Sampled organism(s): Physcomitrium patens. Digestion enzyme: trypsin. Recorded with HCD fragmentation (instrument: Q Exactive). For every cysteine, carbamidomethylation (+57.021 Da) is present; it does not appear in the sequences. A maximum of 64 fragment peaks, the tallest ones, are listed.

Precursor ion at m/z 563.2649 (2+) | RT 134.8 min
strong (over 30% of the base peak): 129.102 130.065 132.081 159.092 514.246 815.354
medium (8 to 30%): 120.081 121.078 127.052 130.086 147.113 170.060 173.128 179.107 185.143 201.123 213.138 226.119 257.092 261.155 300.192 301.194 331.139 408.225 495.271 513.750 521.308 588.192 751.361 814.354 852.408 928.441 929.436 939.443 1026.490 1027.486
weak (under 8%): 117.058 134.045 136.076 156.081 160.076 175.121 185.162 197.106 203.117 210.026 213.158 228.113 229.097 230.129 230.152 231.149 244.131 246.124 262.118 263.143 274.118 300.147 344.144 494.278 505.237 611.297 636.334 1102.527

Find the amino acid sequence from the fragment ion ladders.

Precursor at m/z 563.2649 and 2+, hence neutral mass 1124.515 Da.

From the C-terminus, the y series, with water plus one proton (19.018) as its origin:
y1 147.113: +128.095 = K
y2 261.155: +114.042 = N
y3 408.225: +147.070 = F
y4 521.308: +113.083 = L/I
y5 636.334: +115.026 = D
y6 751.361: +115.027 = D
y7 852.408: +101.047 = T
y8 939.443: +87.035 = S
From the final y ion to the whole peptide (MH+): 186.08 = W

The matched peptide reads WSTDDLFNK and has a calculated mass of 1124.514 Da. Note that the steps do not separate L from I.

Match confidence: 0.99
Assigned peaks:
159.092	immonium W
129.102	y1-H2O
939.443	y8
120.081	immonium F
261.155	y2
408.225	y3
852.408	y7
147.113	y1
130.086	y1-NH3
751.361	y6
521.308	y4
636.334	y5
244.131	y2-NH3
274.118	b2
246.124	a2
344.144	internal-DDL